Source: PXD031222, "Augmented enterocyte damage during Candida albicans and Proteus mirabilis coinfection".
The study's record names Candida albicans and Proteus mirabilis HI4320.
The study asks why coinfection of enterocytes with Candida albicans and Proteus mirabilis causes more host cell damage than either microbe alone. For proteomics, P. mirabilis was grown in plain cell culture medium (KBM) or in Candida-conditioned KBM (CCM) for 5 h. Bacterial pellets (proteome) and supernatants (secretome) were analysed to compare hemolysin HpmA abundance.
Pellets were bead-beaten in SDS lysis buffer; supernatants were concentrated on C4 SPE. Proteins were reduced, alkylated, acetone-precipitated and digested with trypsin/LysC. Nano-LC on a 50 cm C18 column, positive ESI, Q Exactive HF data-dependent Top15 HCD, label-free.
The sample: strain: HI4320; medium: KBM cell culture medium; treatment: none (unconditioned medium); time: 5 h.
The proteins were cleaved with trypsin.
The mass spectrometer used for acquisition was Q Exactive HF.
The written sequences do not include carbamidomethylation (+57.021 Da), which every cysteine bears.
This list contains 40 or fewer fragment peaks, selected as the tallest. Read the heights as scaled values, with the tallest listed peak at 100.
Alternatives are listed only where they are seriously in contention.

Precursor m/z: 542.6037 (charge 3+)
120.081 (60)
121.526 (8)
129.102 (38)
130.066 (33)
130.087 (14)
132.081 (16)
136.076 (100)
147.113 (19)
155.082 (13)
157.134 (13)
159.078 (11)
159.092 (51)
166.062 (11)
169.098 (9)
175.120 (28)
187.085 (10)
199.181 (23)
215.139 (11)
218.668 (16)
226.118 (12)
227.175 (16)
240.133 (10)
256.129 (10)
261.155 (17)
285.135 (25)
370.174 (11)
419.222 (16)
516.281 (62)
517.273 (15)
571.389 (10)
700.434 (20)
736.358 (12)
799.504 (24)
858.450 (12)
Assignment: EKELFGWGYPGTNK
Confidence: fairly high, 90%
Molecular formula: C76H108N18O22; Explained intensity: 59%; Bonds covered: 5 of 13; Source protein: Na(+)-translocating NADH-quinone reductase subunit A (nqrA, B4EUT4); Position in protein: 331-344; Observed mass: 1624.789 Da; Residues whose order the peaks leave open: E1-W7, G8-Y9, G11-T12
Fragment matches:
120.081 (60) <imm. F>
121.526 (8) <?>
129.102 (38) <y1-H2O>
130.066 (33) <?>
130.087 (14) <y1-NH3>
132.081 (16) <?>
136.076 (100) <imm. Y>
147.113 (19) <y1>
155.082 (13) <int. PG>
157.134 (13) <?>
159.078 (11) <int. GT>
159.092 (51) <imm. W>
166.062 (11) <?>
169.098 (9) <?>
175.120 (28) <?>
187.085 (10) <?>
199.181 (23) <?>
215.139 (11) <?>
218.668 (16) <?>
226.118 (12) <?>
227.175 (16) <?>
240.133 (10) <b2-H2O>
256.129 (10) <int. PGT>
261.155 (17) <y2>
285.135 (25) <?>
370.174 (11) <int. PGTN>
419.222 (16) <y4>
516.281 (62) <y5>
517.273 (15) <?>
571.389 (10) <?>
700.434 (20) <?>
736.358 (12) <y7>
799.504 (24) <?>
858.450 (12) <?>